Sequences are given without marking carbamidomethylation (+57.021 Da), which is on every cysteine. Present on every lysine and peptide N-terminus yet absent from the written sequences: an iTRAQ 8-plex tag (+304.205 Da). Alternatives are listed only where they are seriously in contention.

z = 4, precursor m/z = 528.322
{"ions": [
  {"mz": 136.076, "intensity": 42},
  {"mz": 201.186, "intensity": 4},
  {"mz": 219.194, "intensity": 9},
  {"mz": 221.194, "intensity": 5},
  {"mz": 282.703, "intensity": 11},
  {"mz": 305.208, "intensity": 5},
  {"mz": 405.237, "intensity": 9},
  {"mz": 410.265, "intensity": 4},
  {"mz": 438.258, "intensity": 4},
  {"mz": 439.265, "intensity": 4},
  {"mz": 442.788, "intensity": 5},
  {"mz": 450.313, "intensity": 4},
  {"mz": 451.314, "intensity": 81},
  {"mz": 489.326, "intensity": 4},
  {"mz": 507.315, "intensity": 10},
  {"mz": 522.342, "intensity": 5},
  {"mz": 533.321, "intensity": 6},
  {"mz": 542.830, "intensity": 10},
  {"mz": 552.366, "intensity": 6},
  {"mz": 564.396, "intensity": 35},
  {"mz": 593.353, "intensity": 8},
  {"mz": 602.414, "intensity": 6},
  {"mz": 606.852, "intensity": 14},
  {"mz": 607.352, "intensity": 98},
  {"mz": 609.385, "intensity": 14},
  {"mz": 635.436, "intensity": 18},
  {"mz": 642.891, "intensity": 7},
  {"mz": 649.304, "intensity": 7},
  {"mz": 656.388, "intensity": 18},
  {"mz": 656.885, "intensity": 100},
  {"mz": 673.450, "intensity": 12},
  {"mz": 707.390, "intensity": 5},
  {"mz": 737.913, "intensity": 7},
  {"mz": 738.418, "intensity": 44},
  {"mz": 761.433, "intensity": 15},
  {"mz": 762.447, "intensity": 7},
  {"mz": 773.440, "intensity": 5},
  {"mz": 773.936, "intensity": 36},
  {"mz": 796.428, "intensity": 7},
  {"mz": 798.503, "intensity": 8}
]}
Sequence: KFEAEVYALK
How sure: 0.99
Modified residues: only the fixed ones; Monoisotopic mass: 2109.2602 Da; Matched intensity: 72%; Bond coverage: 8 of 9; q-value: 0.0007; Precursor neutral mass: 2109.259 Da; Stretches of unproven order: K1-F2
Matched peaks: 656.885: b6^2+; 607.352: b5^2+; 451.314: y1; 738.418: b7^2+; 136.076: imm(Y); 773.936: b8^2+; 564.396: y2; 635.436: y3; 282.703: y2^2+; 507.315: b3^2+; 542.830: b4^2+; 798.503: y4; 305.208: whole tag; 442.788: b2^2+

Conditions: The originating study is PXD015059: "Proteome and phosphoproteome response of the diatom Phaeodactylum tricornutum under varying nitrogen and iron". The sample originates from Phaeodactylum tricornutum. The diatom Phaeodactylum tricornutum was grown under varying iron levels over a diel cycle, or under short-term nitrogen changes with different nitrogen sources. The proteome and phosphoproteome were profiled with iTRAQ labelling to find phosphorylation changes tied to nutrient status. Experimental condition: material: cells. Enzyme used for proteolysis: trypsin. The instrument was LTQ Orbitrap Velos.